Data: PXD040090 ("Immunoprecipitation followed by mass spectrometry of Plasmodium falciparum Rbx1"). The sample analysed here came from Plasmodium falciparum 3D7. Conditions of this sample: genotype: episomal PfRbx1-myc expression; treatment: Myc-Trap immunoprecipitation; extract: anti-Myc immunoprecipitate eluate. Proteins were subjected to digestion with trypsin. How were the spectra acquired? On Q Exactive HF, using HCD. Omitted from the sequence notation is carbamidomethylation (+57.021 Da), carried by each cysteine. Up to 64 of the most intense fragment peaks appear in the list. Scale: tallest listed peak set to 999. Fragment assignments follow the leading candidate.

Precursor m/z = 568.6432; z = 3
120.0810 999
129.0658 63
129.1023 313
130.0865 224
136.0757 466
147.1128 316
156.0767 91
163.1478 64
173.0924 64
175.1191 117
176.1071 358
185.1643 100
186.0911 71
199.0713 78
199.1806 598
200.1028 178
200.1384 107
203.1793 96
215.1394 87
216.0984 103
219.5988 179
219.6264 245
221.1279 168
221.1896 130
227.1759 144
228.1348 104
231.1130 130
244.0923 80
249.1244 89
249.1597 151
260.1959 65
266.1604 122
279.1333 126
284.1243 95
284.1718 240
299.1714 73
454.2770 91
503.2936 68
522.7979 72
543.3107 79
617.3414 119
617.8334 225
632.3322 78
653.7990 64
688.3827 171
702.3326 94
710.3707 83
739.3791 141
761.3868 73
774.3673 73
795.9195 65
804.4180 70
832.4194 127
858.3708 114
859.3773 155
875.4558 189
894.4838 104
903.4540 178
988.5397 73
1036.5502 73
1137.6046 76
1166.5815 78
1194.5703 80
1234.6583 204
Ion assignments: -
Rank 1: unidentified